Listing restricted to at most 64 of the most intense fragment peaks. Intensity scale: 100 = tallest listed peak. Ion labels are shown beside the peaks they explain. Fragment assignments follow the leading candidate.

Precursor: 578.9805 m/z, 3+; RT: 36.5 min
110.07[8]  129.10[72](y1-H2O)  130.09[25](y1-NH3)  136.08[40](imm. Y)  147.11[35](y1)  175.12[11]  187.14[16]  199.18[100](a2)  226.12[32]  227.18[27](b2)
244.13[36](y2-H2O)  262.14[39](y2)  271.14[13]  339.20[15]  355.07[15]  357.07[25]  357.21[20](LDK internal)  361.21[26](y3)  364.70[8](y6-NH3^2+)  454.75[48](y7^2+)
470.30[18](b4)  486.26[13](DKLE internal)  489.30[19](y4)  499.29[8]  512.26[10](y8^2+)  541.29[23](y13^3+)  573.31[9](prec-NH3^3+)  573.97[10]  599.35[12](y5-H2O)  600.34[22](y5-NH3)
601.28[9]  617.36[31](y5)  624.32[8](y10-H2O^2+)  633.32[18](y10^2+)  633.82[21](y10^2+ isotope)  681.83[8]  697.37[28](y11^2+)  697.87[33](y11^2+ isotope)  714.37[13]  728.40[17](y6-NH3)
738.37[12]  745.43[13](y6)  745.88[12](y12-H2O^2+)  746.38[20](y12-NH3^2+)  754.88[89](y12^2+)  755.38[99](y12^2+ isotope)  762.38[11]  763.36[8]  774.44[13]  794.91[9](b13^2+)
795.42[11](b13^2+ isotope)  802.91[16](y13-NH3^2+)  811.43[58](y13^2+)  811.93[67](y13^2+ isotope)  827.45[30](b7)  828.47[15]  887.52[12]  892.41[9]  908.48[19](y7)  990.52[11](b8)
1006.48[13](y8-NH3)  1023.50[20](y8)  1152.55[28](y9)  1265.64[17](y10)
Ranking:
1) ILDKLEDYQQKVDK (secure)
Molecular formula: C77H127N19O26; Monoisotopic mass: 1733.9200 Da; Precursor mass error: -0.2 ppm; Bonds covered: 13 of 13; Organism: Homo sapiens; Neutral mass: 1733.920 Da; Residues whose order the peaks leave open: none

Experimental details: The sample analysed here came from Homo sapiens. The protease here was trypsin. Ions fragmented via HCD.